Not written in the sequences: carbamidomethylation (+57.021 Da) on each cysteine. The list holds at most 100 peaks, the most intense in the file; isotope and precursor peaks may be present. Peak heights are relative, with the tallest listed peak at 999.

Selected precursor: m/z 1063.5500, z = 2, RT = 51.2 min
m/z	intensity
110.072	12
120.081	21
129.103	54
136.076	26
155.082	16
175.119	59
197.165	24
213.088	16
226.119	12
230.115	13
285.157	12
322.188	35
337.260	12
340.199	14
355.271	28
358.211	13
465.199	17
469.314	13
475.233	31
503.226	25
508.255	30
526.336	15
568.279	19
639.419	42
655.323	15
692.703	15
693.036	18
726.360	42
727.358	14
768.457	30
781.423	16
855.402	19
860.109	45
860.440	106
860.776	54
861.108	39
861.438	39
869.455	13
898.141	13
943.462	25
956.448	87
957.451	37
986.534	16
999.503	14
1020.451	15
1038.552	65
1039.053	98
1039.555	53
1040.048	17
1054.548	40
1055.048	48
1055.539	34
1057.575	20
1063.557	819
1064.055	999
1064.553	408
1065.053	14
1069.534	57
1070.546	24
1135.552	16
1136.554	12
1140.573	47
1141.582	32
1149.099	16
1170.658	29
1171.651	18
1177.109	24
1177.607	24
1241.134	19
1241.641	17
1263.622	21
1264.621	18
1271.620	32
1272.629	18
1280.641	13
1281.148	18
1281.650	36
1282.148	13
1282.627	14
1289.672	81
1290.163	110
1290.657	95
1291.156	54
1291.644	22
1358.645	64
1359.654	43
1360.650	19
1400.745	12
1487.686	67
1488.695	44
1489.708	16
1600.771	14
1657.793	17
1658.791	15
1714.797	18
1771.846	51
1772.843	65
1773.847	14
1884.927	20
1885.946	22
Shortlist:
1. KLLGGGIESMAITEAFGEFR (prob. 99%)
Mods: none | Error: -1.1 ppm | Share of listed intensity explained: 69% | Precursor neutral mass: 2125.085 Da | Order not shown by the fragments: G17-E18
Peak annotations:
120.08 Imm-F
175.12 y(1)
285.16 internal LGGG
322.19 y(2)
337.26 b(3)-H2O
355.27 b(3)
469.31 b(5)
508.26 y(4)
526.34 b(6)
639.42 b(7)
655.32 y(5)
726.36 y(6)
727.36 y(6) iso1
768.46 b(8)
855.40 y(7)
956.45 y(8)
957.45 y(8) iso1
986.53 b(10)
999.50 y(19)(2+)
1054.55 p-H2O(2+)
1055.05 p-H2O(2+) iso1
1057.58 b(11)
1063.56 p(2+)
1064.06 p(2+) iso1
1064.55 p(2+) iso2
1065.05 p(2+) iso3
1069.53 y(9)
1070.55 y(9) iso1
1140.57 y(10)
1141.58 y(10) iso1
1170.66 b(12)
1171.65 b(12) iso1
1271.62 y(11)
1272.63 y(11) iso1
1358.65 y(12)
1359.65 y(12) iso1
1360.65 y(12) iso2
1400.75 b(14)
1487.69 y(13)
1488.70 y(13) iso1
1489.71 y(13) iso2
1600.77 y(14)
1657.79 y(15)
1658.79 y(15) iso1
1771.85 y(17)
1772.84 y(17) iso1
1773.85 y(17) iso2
1884.93 y(18)

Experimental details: The sample comes from Homo sapiens. Fragmentation type: HCD.